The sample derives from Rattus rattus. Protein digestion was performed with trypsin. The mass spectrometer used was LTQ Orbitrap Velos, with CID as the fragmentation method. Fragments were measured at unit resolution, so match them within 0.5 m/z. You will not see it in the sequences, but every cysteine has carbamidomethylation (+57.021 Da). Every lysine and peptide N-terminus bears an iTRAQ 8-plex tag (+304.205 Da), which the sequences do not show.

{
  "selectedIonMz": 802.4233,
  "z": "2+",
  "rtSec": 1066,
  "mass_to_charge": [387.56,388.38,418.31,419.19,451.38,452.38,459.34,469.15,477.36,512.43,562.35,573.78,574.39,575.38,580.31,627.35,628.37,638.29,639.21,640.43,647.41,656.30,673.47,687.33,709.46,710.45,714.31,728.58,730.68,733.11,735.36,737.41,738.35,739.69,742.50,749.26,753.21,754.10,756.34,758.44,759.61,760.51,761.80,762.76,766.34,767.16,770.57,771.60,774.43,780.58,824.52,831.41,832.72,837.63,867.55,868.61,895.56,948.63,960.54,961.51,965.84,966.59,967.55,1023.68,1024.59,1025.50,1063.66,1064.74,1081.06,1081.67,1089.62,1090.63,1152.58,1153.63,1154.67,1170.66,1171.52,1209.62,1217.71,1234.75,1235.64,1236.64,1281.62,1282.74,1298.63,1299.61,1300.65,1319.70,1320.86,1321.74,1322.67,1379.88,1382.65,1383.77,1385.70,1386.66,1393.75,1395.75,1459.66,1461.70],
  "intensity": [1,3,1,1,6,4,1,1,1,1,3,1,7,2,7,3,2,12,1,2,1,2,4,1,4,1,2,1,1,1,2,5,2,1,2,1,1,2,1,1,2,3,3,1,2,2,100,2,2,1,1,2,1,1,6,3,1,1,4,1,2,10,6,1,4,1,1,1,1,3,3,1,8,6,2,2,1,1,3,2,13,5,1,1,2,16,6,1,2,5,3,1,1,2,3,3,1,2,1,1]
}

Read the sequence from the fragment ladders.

Precursor: m/z 802.4233; charge: 2+; neutral mass: 1602.832 Da.

y ladder, starting at 19.018 for water plus a proton, read from the C-terminus:
y1 451.38: +432.36 = K(+304.21)
y2 580.31: +128.93 = E
y3 709.46: +129.15 = E
y(n) 966.59: +257.13 = possibly A + W, or C(+57.02) + P, or E + Q, or R + T
y(n) 1081.67: +115.08 = D
y(n) 1152.58: +70.91 = A
From the final y ion to the whole peptide (MH+): 451.26 = maybe F, or M(+15.99), after taking off the terminal +304.21

b ladder, starting at 1.007 for a proton, read from the N-terminus:
b(n) 638.29: +637.28 = possibly F + W, or M(+15.99) + W, after taking off the terminal +304.21
b(n) 737.41: +99.12 = V
b(n) 1024.59: +287.18 = possibly M + R, or T + W
b(n) 1153.63: +129.04 = E
Gap between the last b ion and the whole peptide (MH+, less water): 432.20 = K(+304.21)

Across the two ladders, b 737.41 to the complement of y 709.46: 157.98 = possibly A + S, or G + T

Reading, N- to C-terminus: (451.26 Da)ADV(157.98 Da)EEK (unresolved stretches are given as masses).

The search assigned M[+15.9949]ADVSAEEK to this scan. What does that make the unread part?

The gap of 451.26 is [+304.2054]-M[+15.9949], calculated 451.241.
The gap of 157.98 is SA, calculated 158.069.
The peptide's calculated mass is 1602.838 Da.

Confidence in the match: near certain
Peak assignments: y1 = 451.38; y2-H2O = 562.35; y2 = 580.31; b3 = 638.29; b3 iso1 = 639.21; y3 = 709.46; y3 iso1 = 710.45; b4 = 737.41; b4 iso1 = 738.35; y6 = 966.59; y6 iso1 = 967.55; b7 = 1024.59; b7 iso1 = 1025.50; y7 = 1081.67; y8 = 1152.58; b8 = 1153.63; b8 iso1 = 1154.67